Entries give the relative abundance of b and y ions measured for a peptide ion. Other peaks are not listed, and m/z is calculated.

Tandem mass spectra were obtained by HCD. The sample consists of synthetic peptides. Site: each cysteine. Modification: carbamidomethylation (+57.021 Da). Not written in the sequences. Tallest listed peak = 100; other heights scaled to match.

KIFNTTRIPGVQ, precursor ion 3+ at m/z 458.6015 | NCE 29
[147.076,100] = y1; [242.186,6] = b2; [246.145,5] = y2; [303.166,1] = y3;
[389.255,2] = b3; [400.219,4] = y4; [431.251,11] = b7++; [487.793,11] = b8++;
[503.298,1] = b4; [513.303,1] = y5; [536.319,3] = b9++; [564.830,91] = b10++;
[604.345,1] = b5; [614.364,56] = b11++; [669.404,1] = y6; [705.393,1] = b6;
[770.452,1] = y7; [861.494,2] = b7; [974.578,3] = b8; [1071.631,2] = b9;
[1128.652,6] = b10

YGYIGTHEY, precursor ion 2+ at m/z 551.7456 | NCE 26
[182.081,15] = y1; [221.092,32] = b2; [311.124,1] = y2; [360.172,2] = y6++;
[384.155,59] = b3; [441.703,9] = y7++; [448.183,18] = y3; [461.209,5] = b8++;
[497.239,5] = b4; [549.230,7] = y4; [606.252,100] = y5; [719.336,73] = y6;
[792.367,3] = b7; [882.399,37] = y7; [921.410,6] = b8; [939.421,62] = y8

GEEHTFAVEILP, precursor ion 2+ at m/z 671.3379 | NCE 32
[116.071,78] = y1; [229.155,22] = y2; [436.201,4] = b8++; [453.173,5] = b4;
[500.722,13] = b9++; [554.221,9] = b5; [701.289,10] = b6; [772.326,21] = b7;
[871.394,25] = b8; [1000.437,100] = b9; [1113.521,50] = b10; [1226.605,10] = b11